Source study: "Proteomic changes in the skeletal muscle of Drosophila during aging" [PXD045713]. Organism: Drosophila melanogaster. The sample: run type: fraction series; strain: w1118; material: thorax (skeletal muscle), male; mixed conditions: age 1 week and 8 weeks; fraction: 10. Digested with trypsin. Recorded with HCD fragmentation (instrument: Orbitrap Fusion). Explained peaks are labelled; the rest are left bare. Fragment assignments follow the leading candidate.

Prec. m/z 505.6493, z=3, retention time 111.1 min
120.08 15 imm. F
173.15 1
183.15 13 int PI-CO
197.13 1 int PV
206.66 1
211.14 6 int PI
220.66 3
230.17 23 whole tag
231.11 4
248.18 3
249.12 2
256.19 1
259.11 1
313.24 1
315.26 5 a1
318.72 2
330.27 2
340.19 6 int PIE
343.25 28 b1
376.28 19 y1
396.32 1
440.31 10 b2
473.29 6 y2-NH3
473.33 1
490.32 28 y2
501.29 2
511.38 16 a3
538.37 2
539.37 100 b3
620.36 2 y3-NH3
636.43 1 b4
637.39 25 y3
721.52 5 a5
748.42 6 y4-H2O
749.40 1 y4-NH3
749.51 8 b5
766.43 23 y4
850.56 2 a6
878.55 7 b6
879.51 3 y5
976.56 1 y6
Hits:
1. (+229.16)-LPVPIEFNK(+229.16) 99%
Modified residues: a TMT 6/10/11-plex tag on the N-terminus and a TMT 6/10/11-plex tag on K9
Monoisotopic mass: 1513.9274 Da
Error: -0.9 ppm
Share of listed intensity explained: 93%
Neutral mass: 1513.926 Da
Residues the ladder does not order: none